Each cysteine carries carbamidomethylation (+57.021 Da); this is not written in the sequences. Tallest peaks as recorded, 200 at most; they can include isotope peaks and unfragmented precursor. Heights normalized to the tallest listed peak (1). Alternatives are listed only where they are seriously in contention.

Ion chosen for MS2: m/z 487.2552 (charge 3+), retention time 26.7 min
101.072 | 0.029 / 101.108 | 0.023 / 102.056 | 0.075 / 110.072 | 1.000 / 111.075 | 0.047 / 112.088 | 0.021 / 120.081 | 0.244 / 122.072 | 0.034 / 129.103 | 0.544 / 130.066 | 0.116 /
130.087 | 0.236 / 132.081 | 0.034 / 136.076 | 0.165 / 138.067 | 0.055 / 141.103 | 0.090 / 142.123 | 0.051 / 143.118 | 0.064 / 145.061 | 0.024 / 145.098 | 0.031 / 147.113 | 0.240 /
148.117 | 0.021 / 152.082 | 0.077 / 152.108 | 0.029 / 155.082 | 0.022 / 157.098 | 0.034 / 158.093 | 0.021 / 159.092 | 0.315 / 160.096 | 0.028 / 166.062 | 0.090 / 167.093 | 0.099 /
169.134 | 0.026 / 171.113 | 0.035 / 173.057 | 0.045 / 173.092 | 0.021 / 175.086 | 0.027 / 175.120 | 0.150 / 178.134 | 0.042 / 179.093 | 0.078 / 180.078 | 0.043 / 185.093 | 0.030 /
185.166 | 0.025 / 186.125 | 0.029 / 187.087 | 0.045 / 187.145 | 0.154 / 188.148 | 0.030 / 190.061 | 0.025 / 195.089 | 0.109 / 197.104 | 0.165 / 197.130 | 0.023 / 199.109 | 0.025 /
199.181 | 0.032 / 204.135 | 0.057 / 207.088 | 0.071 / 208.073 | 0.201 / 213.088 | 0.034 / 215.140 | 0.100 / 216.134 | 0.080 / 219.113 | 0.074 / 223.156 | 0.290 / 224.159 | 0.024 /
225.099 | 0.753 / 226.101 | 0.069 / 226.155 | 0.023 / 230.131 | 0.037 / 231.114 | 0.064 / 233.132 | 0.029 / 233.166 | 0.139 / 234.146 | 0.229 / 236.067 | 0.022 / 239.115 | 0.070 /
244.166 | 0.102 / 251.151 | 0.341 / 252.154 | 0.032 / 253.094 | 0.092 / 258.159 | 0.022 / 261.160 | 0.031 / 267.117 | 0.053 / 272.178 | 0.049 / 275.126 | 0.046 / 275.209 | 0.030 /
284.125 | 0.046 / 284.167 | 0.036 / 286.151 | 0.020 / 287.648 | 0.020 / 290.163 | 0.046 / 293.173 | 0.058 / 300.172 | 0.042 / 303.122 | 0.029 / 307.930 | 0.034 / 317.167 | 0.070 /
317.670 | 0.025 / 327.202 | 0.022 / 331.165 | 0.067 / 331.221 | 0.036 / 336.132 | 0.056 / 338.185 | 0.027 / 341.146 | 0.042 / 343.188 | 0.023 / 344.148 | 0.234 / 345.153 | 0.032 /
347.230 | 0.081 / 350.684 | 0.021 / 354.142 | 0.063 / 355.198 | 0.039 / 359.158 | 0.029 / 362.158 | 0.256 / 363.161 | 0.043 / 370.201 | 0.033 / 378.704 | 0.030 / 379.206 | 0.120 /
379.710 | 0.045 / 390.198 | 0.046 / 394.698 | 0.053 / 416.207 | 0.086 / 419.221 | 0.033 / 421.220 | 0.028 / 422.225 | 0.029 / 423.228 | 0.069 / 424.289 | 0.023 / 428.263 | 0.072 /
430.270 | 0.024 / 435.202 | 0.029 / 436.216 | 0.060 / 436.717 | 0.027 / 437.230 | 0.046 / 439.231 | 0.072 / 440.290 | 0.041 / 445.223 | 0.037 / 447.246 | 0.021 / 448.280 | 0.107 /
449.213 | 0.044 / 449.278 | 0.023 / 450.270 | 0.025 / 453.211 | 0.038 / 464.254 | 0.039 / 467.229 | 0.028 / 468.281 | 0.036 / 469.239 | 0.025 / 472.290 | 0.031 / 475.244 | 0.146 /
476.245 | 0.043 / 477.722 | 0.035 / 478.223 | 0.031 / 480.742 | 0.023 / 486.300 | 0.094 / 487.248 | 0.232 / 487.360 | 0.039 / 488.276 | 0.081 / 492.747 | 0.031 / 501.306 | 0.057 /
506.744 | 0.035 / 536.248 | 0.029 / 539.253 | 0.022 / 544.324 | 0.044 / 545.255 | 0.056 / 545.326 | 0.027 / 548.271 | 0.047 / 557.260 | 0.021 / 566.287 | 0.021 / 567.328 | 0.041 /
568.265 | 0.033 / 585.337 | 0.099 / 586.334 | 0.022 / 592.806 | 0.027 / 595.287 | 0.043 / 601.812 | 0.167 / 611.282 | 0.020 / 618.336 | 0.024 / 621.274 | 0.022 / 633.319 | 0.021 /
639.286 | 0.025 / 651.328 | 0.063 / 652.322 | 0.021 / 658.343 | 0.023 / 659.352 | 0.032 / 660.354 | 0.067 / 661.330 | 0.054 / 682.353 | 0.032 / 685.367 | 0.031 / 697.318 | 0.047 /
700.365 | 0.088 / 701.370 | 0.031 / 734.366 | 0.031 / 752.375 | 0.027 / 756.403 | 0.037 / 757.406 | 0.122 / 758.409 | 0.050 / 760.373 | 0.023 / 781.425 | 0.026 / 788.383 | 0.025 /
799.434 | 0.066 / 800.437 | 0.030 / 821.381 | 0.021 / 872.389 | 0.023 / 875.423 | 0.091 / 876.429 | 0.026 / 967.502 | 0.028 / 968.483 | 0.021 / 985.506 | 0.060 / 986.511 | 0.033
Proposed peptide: SHHLWVDHTLSK
P(correct): 99%
Other candidates: none in contention
Chemical formula: C66H98N20O18
Error: +4.8 ppm
Matched intensity: 52%
Cleavages seen: 10 of 11
From protein: Strongly similar to cd1 nitrite reductase NirS (nirS, Q1Q4F5)
Fragment matches: 101.108 [imm K], 110.072 [imm H], 111.075 [imm H iso1], 129.103 [y1-18], 130.087 [y1-17], 147.113 [y1], 148.117 [y1 iso1], 159.092 [imm W], 160.096 [imm W iso1], 187.145 [int(TL-28)], 188.148 [int(TL-28) iso1], 197.104 [a2], 197.130 [int(TL-18)], 207.088 [b2-18], 215.140 [int(TL)], 216.134 [y2-18], 223.156 [int(HL-28)], 224.159 [int(HL-28) iso1], 225.099 [b2], 226.101 [b2 iso1], 234.146 [y2], 239.115 [int(HT)], 251.151 [int(HL)], 252.154 [int(HL) iso1], 253.094 [int(DH)], 272.178 [int(LW-28)], 275.126 [int(HH)], 284.167 [y5-18^2+], 293.173 [y5^2+], 300.172 [int(LW)], 331.165 [b5^2+], 336.132 [int(DHT-18)], 344.148 [b3-18], 345.153 [b3-18 iso1], 347.230 [y3], 350.684 [y6^2+], 354.142 [int(DHT)], 362.158 [b3], 363.161 [b3 iso1], 430.270 [y4-18], 437.230 [int(HLW)], 439.231 [int(HTLS)], 447.246 [a4], 448.280 [y4], 453.211 [int(VDHT)], 467.229 [int(DHTL)], 475.244 [b4], 476.245 [b4 iso1], 506.744 [b8^2+], 567.328 [y5-18], 585.337 [y5], 618.336 [y10^2+], 682.353 [y6-18], 700.365 [y6], 701.370 [y6 iso1], 781.425 [y7-18], 799.434 [y7], 800.437 [y7 iso1], 875.423 [b7], 876.429 [b7 iso1], 967.502 [y8-18], 968.483 [y8-17], 985.506 [y8], 986.511 [y8 iso1]

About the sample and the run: Organisms in this study: Candidatus Kuenenia stuttgartensis and Candidatus Brocadia sapporoensis. Sample conditions: material: enrichment culture biomass. The protein sample was treated with trypsin for digestion. Fragmentation: HCD; instrument: Q Exactive.